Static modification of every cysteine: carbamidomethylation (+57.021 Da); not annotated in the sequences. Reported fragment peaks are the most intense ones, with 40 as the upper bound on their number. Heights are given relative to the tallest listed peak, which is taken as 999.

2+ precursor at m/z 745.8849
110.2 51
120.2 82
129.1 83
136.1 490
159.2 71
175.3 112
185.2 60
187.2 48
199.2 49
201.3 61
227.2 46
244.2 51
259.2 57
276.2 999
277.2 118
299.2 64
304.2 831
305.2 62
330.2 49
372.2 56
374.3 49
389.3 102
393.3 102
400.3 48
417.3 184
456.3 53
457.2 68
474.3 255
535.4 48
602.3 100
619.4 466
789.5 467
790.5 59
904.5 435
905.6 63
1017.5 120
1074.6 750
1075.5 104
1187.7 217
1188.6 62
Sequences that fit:
  [Delta:H(2)C(2)]-NYLGIDGIPEFAR (prob. 70%)
  anything else (prob. 30%)
What each peak is:
a2 276.2
b2 304.2
y10 1074.6
immonium Y 136.1
y7 789.5
y5 619.4
y8 904.5
b4 474.3
y11 1187.7
b3 417.3
y9 1017.5
y1 175.3
y10 isotope 1075.5
a3 389.3
y3 393.3
y5-NH3 602.3
immonium F 120.2
b4-NH3 457.2
y8 isotope 905.6
y11 isotope 1188.6
y7 isotope 790.5
b4-H2O 456.3
b3-NH3 400.3

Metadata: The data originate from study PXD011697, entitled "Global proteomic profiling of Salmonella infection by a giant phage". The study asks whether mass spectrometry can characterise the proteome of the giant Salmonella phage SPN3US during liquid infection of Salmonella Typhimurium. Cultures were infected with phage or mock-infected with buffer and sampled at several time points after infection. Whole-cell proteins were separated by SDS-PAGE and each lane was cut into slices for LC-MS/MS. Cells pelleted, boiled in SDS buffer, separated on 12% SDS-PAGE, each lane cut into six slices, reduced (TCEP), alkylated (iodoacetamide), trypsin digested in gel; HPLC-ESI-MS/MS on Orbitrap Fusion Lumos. Sample conditions: organism: Salmonella enterica serovar Typhimurium; material: cells; medium: M9CA medium with glucose. Proteins were cut into peptides with trypsin. Mass spectrometer: Orbitrap Fusion Lumos. Expect fragment mass errors of up to 0.5 m/z.